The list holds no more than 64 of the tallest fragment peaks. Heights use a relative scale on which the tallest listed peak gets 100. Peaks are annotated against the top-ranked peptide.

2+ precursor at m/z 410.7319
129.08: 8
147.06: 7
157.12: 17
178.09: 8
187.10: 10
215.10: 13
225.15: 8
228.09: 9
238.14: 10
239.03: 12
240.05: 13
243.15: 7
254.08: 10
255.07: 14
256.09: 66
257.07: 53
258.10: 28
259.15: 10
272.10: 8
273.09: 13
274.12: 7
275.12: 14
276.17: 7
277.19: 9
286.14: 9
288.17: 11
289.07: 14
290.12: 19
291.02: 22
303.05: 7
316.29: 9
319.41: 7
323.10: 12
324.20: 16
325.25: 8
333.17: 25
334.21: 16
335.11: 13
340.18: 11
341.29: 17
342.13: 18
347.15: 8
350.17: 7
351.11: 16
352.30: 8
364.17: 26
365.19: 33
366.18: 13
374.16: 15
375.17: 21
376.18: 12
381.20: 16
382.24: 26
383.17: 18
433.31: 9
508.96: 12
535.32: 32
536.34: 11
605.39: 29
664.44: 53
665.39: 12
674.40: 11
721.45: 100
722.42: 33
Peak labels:
  721.45 y6
  664.44 y5
  722.42 y6 M+1
  535.32 y4
  157.12 b2
  275.12 y2
  665.39 y5 M+1
  536.34 y4 M+1
  674.40 b6
  286.14 b3
  433.31 b4
  147.06 y1
Matches:
* VGEFLQK | near certain
Molecular formula: C38H61N9O11
Calculated monoisotopic mass: 819.4491 Da
Share of listed intensity explained: 27%
Cleavages seen: 6 of 6
Protein: 3,2-trans-enoyl-CoA isomerase (TCDM_03994, V5BHY9)
Stretches of unproven order: none

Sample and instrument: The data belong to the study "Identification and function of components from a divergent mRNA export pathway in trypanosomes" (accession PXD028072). The origin of the sample is Trypanosoma cruzi Dm28c. The sample: strain: Dm28c; treatment: pull-down bait TceIF4AIII. For digestion, trypsin was used. Spectra were acquired on LTQ Orbitrap XL ETD. Fragment m/z values are accurate only to about 0.5.